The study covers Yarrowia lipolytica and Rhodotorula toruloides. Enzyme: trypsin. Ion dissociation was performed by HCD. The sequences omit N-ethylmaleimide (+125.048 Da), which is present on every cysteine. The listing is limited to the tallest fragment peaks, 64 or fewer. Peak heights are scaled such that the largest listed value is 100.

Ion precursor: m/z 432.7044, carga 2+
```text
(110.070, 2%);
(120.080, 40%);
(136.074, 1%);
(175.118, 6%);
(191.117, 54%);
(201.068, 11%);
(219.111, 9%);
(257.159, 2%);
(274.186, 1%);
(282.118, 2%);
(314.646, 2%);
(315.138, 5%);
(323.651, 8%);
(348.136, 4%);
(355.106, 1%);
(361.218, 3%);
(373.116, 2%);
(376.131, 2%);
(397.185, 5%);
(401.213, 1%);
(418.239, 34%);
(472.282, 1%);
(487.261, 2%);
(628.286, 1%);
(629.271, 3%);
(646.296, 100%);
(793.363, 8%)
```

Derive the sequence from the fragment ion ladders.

Converting the precursor at m/z 432.7044 (2+) to neutral mass gives 863.394 Da.

y series, C-terminal residue first, counted from water plus a proton (19.018):
y1 175.118: +156.100 = R
y2 274.186: +99.068 = V
y3 361.218: +87.032 = S
y4 418.239: +57.021 = G
y5 646.296: +228.057 = C(+125.05)
y6 793.363: +147.067 = F
Remainder from the last y ion to MH+: 71.04 = A

The matching sequence is AFCGSVR, which has a calculated mass of 863.396 Da.

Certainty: confident, 99%
Matched peaks:
- 175.118: y1+
- 274.186: y2+
- 361.218: y3+
- 418.239: y4+
- 646.296: y5+
- 323.651: y5++
- 793.363: y6+
- 397.185: y6++
- 219.111: b2+
- 257.159: y2-NH3+
- 401.213: y4-NH3+
- 628.286: y5-H2O+
- 629.271: y5-NH3+
- 314.646: y5-H2O++
- 315.138: y5-NH3++
- 191.117: a2+
- 348.136: int(FC-CO)
- 355.106: int(CGS-H2O)
- 373.116: int(CGS)
- 376.131: int(FC)
- 120.080: F immonium